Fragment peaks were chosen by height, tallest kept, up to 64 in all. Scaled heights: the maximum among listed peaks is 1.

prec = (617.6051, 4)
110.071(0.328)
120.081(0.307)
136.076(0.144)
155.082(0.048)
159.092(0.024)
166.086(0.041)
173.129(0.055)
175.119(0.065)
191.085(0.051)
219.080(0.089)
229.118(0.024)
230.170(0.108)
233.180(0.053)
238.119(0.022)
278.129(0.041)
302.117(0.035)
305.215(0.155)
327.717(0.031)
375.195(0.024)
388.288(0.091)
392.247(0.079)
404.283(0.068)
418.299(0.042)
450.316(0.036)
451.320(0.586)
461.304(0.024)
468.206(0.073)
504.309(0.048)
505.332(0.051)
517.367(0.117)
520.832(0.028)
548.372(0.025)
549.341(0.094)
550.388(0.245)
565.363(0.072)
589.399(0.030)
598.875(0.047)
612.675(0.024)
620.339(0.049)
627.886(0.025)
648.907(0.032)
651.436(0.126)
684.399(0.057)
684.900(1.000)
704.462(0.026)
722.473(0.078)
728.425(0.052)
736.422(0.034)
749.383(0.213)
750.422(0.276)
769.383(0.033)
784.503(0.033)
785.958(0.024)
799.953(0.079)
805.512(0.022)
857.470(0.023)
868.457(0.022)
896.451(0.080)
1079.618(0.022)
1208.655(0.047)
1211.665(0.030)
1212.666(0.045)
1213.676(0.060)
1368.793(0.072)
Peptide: (tmtpro)-LNRLPAAGVGDMVM(ox)ATVK(tmtpro) (secure)
Mods: a TMTpro tag on the N-terminus, oxidation on M14 and a TMTpro tag on K18
Share of listed intensity explained: 51%
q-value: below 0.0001
From protein: Large ribosomal subunit protein uL14 (RPL23, P62829)
Residues: 49-66
Protein's organism: Homo sapiens
Marked peaks:
| m/z | ion |
|---|---|
| 191.085 | int. M(ox)A-CO |
| 219.080 | int. M(ox)A |
| 305.215 | intact tag |
| 418.299 | b1 |
| 451.320 | y1 |
| 520.832 | b7++ |
| 549.341 | b8++ |
| 550.388 | y2 |
| 598.875 | b9++ |
| 651.436 | y3 |
| 684.900 | b11++ |
| 704.462 | y4-H2O |
| 722.473 | y4 |
| 750.422 | b12++ |
| 784.503 | b4-NH3 |
| 799.953 | b13++ |
| 805.512 | y5-CH4SO |
| 1368.793 | b11 |

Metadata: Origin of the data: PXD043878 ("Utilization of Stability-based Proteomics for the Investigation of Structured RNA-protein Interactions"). In terms of species, the sample is from Homo sapiens. The sample: strain: LNCaP; material: nuclear lysate. Peptides were produced with trypsin as the protease. Acquisition details: instrument Orbitrap Exploris 480, fragmentation HCD.